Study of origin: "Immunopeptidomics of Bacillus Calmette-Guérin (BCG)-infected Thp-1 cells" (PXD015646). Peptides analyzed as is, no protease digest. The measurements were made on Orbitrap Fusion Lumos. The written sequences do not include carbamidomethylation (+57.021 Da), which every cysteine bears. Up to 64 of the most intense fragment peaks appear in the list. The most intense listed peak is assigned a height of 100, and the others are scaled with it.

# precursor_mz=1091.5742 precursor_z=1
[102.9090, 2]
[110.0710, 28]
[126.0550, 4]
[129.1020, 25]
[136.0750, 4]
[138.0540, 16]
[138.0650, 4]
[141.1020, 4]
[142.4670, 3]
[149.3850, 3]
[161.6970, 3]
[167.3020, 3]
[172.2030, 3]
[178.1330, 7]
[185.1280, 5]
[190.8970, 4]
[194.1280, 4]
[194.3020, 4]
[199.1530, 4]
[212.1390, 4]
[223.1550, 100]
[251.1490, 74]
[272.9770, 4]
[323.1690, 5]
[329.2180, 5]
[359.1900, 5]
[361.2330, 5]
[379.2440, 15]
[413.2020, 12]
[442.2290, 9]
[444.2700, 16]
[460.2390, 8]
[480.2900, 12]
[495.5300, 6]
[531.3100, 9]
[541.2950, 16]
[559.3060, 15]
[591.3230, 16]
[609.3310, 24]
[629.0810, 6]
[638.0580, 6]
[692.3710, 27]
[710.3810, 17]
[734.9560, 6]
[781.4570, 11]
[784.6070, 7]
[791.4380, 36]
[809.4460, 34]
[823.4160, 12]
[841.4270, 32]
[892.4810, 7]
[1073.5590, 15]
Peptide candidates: {"HIKTETVTY": "99%"}
Modifications: none
Molecular formula: C49H78N12O16
Theoretical neutral mass: 1090.5659 Da
Error: +1.0 ppm
Cleavages seen: 6 of 8
Protein: Trafficking kinesin-binding protein 2 (TRAK2, O60296)
Location: 233-241
Annotation: 110.0710 imm(H); 136.0750 imm(Y); 223.1550 a2; 251.1490 b2; 359.1900 int KTE; 379.2440 b3; 460.2390 int KTET; 480.2900 b4; 591.3230 b5-H2O; 609.3310 b5; 692.3710 b6-H2O; 710.3810 b6; 781.4570 a7; 791.4380 b7-H2O; 809.4460 b7; 823.4160 y7-H2O; 841.4270 y7; 892.4810 b8-H2O; 1073.5590 parent-H2O